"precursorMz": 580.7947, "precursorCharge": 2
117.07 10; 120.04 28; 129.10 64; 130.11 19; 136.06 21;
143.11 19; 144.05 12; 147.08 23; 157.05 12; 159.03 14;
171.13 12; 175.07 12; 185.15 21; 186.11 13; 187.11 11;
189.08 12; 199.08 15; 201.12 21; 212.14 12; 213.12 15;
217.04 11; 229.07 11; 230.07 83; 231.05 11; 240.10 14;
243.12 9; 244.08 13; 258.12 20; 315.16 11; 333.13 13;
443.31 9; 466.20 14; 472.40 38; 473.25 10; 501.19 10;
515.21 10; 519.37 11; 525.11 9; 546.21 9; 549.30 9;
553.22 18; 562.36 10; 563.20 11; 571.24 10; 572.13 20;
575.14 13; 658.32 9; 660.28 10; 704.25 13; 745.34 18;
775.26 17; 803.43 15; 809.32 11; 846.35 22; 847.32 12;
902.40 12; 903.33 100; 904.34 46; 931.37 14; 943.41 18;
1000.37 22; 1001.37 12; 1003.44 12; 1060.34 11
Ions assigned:
* 147.08 = y1
* 333.13 = y3
* 575.14 = y5
* 704.25 = y6
* 775.26 = y7
* 846.35 = y8
* 903.33 = y9
* 258.12 = b2
* 315.16 = b3
* 129.10 = y1-H2O
* 240.10 = b2-H2O
* 117.07 = a1
* 230.07 = a2
* 847.32 = y8 13C
* 904.34 = y9 13C
Proposed sequence: [Carbamidomethyl]-SIGAAELEGEK
Est. probability: 0.50
Not ruled out: anything else [0.50]
Precursor neutral mass: 1159.575 Da

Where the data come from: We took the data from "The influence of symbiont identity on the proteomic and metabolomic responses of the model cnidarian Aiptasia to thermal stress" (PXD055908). Taxon: Exaiptasia diaphana. Recorded for this sample: material: host tissue fraction (symbionts removed). The sample was digested using trypsin. Instrument: Orbitrap Fusion Lumos (fragmentation by HCD). Fragments were measured at unit resolution, so match them within 0.5 m/z.